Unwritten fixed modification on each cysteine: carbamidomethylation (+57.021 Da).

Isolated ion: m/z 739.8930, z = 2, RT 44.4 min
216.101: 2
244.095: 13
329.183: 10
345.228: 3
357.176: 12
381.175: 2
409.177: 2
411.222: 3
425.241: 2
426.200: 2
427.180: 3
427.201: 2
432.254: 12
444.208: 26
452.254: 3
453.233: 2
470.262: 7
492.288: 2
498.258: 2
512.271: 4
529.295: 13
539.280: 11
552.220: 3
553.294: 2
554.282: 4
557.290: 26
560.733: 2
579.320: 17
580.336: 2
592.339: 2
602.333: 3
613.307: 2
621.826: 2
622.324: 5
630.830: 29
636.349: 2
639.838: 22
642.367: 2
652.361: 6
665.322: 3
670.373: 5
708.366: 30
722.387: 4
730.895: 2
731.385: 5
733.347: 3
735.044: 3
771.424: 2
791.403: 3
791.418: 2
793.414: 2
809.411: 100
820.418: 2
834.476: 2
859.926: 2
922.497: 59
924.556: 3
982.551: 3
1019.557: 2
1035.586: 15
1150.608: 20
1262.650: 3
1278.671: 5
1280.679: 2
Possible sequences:
* SIQDLLTEFSAVR (prob. 0.99)
Molecular formula: C65H107N17O22; Precursor error: -4.2 ppm; Intensity explained: 83%; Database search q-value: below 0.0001; Order taken from the database: S1-I2, A11-R13
Peaks accounted for:
* 244.095 = internal QD
* 329.183 = b3
* 345.228 = y3
* 357.176 = internal IQD
* 426.200 = b4-H2O
* 427.180 = b4-NH3
* 432.254 = y4
* 444.208 = b4
* 453.233 = y8-NH3++
* 470.262 = internal IQDL
* 529.295 = a5
* 539.280 = b5-H2O
* 557.290 = b5
* 579.320 = y5
* 630.830 = y11-H2O++
* 639.838 = y11++
* 652.361 = b6-H2O
* 670.373 = b6
* 708.366 = y6
* 730.895 = p-H2O++
* 731.385 = p-NH3++
* 771.424 = b7
* 791.403 = y7-H2O
* 809.411 = y7
* 922.497 = y8
* 1035.586 = y9
* 1150.608 = y10
* 1278.671 = y11

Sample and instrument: The specimen is from Flavobacterium sp. F52. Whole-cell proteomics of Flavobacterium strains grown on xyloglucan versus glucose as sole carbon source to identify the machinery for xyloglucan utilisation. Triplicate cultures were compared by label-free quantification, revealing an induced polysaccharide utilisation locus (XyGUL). Sample details: strain: DSM2064 (UW101); material: whole cells; medium: minimal A medium with xyloglucan. The enzyme used for digestion was trypsin. Acquisition was done on Orbitrap Fusion.